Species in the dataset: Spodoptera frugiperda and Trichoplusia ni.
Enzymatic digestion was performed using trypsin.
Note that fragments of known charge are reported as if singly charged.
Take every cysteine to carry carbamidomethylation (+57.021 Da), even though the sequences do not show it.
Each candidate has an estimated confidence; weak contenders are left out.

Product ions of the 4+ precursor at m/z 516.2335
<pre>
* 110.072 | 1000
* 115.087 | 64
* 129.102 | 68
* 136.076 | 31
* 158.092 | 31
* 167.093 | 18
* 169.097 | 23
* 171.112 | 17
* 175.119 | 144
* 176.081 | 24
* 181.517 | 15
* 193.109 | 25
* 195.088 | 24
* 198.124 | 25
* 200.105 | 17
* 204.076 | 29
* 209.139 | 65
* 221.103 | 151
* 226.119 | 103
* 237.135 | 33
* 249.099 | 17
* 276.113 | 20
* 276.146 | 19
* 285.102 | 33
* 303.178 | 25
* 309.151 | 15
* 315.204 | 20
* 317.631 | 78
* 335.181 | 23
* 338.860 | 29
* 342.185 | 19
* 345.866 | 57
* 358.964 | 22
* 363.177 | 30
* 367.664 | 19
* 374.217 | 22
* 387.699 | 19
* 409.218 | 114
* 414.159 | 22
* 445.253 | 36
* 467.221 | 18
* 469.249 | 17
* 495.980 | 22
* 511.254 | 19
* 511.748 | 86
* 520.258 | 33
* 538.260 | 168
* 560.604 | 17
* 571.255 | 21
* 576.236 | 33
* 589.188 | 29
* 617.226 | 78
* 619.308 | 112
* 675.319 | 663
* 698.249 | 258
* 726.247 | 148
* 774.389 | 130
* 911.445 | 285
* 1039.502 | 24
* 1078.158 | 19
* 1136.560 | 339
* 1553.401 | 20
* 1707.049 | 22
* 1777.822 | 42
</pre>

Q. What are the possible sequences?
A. {"M[Oxidation]HCSGHVTPQHVHEAYR": "high"}

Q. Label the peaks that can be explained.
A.
| m/z | ion |
|---|---|
| 110.072 | Imm-H |
| 136.076 | Imm-Y |
| 158.092 | y1-NH3 |
| 167.093 | int GH-CO |
| 175.119 | y1 |
| 195.088 | int GH |
| 198.124 | int PQ-CO |
| 209.139 | int HV-CO |
| 221.103 | b2-CH4SO |
| 226.119 | int PQ |
| 237.135 | int HV |
| 285.102 | b2 |
| 363.177 | int PQH |
| 387.699 | y6^2 |
| 409.218 | y3 |
| 511.254 | y8-H2O^2 |
| 511.748 | y8-NH3^2 |
| 520.258 | y8^2 |
| 538.260 | y4 |
| 576.236 | b10^2 |
| 589.188 | b5 |
| 619.308 | y10^2 |
| 675.319 | y5 |
| 698.249 | a6 |
| 726.247 | b6 |
| 774.389 | y6 |
| 911.445 | y7 |
| 1039.502 | y8 |
| 1136.560 | y9 |
| 1777.822 | y15 |

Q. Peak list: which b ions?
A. b2, b5, b6 and b10.

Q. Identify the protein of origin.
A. DNA replication licensing factor MCM6 (LOC118270792, A0A2H1VSP1, Spodoptera frugiperda), residues 635 to 651.

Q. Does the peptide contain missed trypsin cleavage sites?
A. It has none.

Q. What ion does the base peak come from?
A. m/z: 110.072 | Ion: Imm-H | Description: the immonium ion of histidine